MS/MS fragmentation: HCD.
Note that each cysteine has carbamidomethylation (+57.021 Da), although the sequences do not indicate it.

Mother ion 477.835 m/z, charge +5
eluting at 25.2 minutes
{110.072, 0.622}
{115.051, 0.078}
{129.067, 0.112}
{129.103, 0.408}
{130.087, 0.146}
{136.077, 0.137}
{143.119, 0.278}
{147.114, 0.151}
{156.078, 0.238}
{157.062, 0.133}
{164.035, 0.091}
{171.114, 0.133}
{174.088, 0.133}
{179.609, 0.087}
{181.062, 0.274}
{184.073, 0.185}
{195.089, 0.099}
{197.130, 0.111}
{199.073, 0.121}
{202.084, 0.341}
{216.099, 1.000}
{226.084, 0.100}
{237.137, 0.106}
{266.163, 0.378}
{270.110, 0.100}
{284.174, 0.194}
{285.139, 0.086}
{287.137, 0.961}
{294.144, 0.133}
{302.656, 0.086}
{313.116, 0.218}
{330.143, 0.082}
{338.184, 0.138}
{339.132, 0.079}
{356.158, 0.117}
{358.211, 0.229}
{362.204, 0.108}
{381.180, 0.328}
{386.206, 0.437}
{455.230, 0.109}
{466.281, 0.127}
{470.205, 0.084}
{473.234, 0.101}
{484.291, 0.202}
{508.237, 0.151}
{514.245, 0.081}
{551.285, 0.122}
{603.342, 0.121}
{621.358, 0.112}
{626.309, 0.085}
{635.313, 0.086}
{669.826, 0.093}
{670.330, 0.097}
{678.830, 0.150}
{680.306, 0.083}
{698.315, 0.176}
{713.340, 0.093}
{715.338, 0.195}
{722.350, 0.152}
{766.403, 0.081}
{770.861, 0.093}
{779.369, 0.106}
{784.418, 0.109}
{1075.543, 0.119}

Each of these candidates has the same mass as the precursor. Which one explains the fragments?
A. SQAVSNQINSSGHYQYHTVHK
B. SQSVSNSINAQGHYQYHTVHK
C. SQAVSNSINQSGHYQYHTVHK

The answer is A.

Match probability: 0.99
Fragment annotation:
  147.114 y1
  284.174 y2
  484.291 y4
  784.418 y6
  1075.543 y8
  635.313 y10 2+
  678.830 y11 2+
  722.350 y12 2+
  779.369 y13 2+
  216.099 b2
  287.137 b3
  386.206 b4
  473.234 b5
  715.338 b7
  129.103 y1-H2O
  130.087 y1-NH3
  266.163 y2-H2O
  466.281 y4-H2O
  603.342 y5-H2O
  766.403 y6-H2O
  626.309 y10-H2O 2+
  669.826 y11-H2O 2+
  713.340 y12-H2O 2+
  770.861 y13-NH3 2+
  199.073 b2-NH3
  270.110 b3-NH3
  455.230 b5-H2O
  698.315 b7-NH3
  358.211 a4
  143.119 internal AV-CO
  171.114 internal AV
  174.088 internal SN-CO
  184.073 internal SN-H2O
  195.089 internal GH
  202.084 internal SN
  237.137 internal VH
  330.143 internal SNQ
  338.184 internal HTV
  110.072 Imm-H
  136.077 Imm-Y
  670.330 y11-H2O 2+ iso1